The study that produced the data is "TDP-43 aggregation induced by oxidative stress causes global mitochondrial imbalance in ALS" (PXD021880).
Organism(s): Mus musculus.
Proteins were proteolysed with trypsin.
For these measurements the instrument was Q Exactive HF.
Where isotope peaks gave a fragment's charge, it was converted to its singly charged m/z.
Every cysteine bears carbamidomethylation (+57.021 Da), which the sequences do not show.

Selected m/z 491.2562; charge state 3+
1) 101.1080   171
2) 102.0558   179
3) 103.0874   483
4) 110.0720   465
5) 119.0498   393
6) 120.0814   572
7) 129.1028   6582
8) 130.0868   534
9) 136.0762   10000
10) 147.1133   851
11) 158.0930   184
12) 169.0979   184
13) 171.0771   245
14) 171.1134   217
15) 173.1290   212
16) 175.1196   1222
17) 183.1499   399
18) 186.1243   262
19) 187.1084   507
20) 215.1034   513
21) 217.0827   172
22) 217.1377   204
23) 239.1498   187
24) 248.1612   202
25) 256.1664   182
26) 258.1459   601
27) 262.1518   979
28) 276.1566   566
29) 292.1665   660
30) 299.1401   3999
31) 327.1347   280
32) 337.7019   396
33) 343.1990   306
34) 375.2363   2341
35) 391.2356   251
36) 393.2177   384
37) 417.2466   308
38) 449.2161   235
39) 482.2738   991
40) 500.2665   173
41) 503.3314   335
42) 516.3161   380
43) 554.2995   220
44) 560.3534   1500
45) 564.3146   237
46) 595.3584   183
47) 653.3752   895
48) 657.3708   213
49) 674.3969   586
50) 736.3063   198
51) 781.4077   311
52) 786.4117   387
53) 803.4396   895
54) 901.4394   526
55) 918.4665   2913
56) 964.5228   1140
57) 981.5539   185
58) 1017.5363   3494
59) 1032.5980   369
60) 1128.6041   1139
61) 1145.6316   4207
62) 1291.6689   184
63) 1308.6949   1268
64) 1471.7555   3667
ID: YYKVDENGKISR
Estimated confidence: confident, 99%
Chemical formula: C65H102N18O21; Share of listed intensity explained: 71%; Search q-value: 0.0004; From protein: Ubiquitin-ribosomal protein eS31 fusion protein (Rps27a, P62983); Position in protein: 105-116; Protein's organism: Mus musculus; Stretches of unproven order: none
Marked peaks: 101.1080 (imm. K), 102.0558 (imm. E), 136.0762 (imm. Y), 158.0930 (y1-NH3), 175.1196 (y1), 186.1243 (internal GK), 187.1084 (internal VD-CO), 215.1034 (internal VD), 262.1518 (y2), 292.1665 (internal YK), 299.1401 (a2), 327.1347 (b2), 337.7019 (y6++), 343.1990 (internal KVD), 375.2363 (y3), 391.2356 (internal YKV), 393.2177 (y7-H2O++), 500.2665 (y9-H2O++), 503.3314 (y4), 554.2995 (b4), 560.3534 (y5), 564.3146 (y10-H2O++), 657.3708 (y6-NH3), 674.3969 (y6), 786.4117 (y7-NH3), 803.4396 (y7), 901.4394 (y8-NH3), 918.4665 (y8), 1017.5363 (y9), 1128.6041 (y10-NH3), 1145.6316 (y10), 1291.6689 (y11-NH3), 1308.6949 (y11), 1471.7555 (prec)